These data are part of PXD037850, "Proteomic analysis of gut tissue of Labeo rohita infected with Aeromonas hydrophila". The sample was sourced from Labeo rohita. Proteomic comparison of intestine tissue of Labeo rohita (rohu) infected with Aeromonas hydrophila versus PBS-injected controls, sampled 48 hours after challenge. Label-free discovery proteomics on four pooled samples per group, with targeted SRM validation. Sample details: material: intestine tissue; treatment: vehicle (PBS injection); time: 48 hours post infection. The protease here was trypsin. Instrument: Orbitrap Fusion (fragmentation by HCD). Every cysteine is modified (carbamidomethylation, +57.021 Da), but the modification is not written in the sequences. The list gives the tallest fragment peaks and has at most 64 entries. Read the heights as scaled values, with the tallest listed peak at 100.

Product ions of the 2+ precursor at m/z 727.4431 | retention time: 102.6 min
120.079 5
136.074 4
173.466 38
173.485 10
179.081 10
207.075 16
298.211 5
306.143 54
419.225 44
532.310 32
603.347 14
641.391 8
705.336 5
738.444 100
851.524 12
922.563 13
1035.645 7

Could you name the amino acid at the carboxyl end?
That is lysine (K).

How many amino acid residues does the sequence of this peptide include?
Length: 13 residues.

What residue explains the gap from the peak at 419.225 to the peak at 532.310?
It works out to 113.085, which fits leucine or isoleucine (L/I) (residue mass 113.084).

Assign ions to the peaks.
y(6): 641.391
y(7) +P: 738.444
y(8) +I: 851.524
y(9) +A: 922.563
y(10) +L: 1035.645
b(1) +(+43.01)-Y: 207.075
b(2) +V: 306.143
b(3) +I: 419.225
b(4) +L: 532.310
b(5) +A: 603.347
a(1): 179.081
internal-ILA: 298.211
imm Y: 136.074

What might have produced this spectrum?
(+43.01)-YVILAIPPGLNLK (90%)

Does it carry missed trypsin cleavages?
Count: 0.

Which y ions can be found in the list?
y6, y7, y8, y9 and y10.